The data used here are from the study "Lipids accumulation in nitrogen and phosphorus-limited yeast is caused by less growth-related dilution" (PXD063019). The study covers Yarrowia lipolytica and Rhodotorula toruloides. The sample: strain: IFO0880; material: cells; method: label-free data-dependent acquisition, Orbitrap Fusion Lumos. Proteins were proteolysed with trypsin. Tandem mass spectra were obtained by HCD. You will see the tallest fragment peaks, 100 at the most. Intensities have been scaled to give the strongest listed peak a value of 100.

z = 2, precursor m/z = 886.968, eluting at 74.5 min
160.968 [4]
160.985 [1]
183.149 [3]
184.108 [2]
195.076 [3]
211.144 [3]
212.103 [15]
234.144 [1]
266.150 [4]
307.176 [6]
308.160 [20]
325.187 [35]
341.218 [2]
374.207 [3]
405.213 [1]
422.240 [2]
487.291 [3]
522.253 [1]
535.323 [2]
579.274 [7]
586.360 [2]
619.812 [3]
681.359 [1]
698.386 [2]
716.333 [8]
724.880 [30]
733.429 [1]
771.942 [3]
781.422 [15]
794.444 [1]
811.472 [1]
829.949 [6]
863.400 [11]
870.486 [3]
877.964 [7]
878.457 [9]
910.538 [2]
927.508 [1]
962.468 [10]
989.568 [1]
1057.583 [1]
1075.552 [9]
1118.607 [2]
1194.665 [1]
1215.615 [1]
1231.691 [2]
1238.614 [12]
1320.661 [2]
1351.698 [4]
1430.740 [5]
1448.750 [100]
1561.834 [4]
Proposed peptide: NPLPIYLVFHGGSGSSK [99%]
PTMs: none
Molecular formula: C82H125N21O23
Cleavages seen: 12 of 16
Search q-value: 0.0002
Observed mass: 1771.921 Da
Residues whose order the peaks leave open: G12-S15, S16-K17
Fragment ions: 1448.750 (y14) | 325.187 (b3) | 724.880 (y14^2) | 308.160 (b3-NH3) | 212.103 (b2) | 781.422 (y15^2) | 1238.614 (y12) | 863.400 (y9) | 962.468 (y10) | 878.457 (precursor-NH3^2) | 1075.552 (y11) | 716.333 (y8) | 579.274 (y7) | 877.964 (precursor-H2O^2) | 829.949 (y16^2) | 307.176 (b3-H2O) | 1430.740 (y14-H2O) | 1351.698 (y13) | 1561.834 (y15) | 195.076 (b2-NH3) | 487.291 (LPIY internal) | 183.149 (PL-CO internal) | 211.144 (PL internal) | 374.207 (PIY internal) | 619.812 (y12^2) | 184.108 (a2) | 535.323 (b5) | 586.360 (PIYLV internal) | 422.240 (b4) | 910.538 (b8) | 698.386 (b6) | 811.472 (b7) | 733.429 (PIYLVF internal) | 522.253 (y6) | 681.359 (b6-NH3) | 405.213 (b4-NH3) | 1194.665 (b10) | 794.444 (b7-NH3) | 234.144 (y2)